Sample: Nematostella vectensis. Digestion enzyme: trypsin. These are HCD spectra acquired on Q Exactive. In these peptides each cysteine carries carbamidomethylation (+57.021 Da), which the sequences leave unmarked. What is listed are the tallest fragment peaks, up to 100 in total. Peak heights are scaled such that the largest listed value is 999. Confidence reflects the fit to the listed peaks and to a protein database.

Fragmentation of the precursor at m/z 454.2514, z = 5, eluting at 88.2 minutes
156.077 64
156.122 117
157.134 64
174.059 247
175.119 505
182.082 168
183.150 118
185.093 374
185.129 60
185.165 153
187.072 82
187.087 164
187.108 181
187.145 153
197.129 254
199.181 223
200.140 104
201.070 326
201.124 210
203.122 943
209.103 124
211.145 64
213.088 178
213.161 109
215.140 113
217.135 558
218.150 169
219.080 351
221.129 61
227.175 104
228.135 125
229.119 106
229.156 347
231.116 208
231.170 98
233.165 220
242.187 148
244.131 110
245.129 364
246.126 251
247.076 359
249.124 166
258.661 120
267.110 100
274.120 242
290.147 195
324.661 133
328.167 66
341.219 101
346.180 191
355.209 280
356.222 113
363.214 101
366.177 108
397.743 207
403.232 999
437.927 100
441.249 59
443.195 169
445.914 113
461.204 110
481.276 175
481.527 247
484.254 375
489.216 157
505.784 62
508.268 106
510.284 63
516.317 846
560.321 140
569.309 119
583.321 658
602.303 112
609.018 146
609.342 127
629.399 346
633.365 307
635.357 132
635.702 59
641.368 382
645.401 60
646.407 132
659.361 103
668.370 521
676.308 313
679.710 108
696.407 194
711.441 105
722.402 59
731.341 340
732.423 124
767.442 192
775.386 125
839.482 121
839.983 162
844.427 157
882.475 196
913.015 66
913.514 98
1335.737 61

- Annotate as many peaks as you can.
  m/z 218.150: y(2)
m/z 355.209: y(3)
m/z 484.254: y(4)
m/z 583.321: y(5)
m/z 696.407: y(6)
m/z 767.442: y(7)
m/z 882.475: y(8)
m/z 505.784: y(9)^2
m/z 1335.737: y(12)
m/z 668.370: y(12)^2
m/z 445.914: y(12)^3
m/z 732.423: y(13)^2
m/z 839.482: y(15)^2
m/z 913.015: y(16)^2
m/z 609.018: y(16)^3
m/z 641.368: y(17)^3
m/z 679.710: y(18)^3
m/z 231.116: b(2)
m/z 443.195: b(4)
m/z 200.140: y(2)-H2O
m/z 201.124: y(2)-NH3
m/z 659.361: y(12)-H2O^2
m/z 203.122: a(2)
m/z 328.167: int(PFT-H2O)
m/z 346.180: int(PFT)
m/z 366.177: int(VEH)
m/z 461.204: int(DPFT)
m/z 839.983: y(15)^2 M+1
m/z 913.514: y(16)^2 M+1

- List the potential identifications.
  1) VMDPFTIKPLDKDAIVEHAK (prob. 0.99)
Another precursor seems to contribute: NMKDIEIIIDR/3 at m/z 453.92, with y(1) 175.119, y(2) 290.147, y(3) 403.232, b(4) 489.216, y(4) 516.317, y(5) 629.399, b(6) 731.341, b(7) 844.427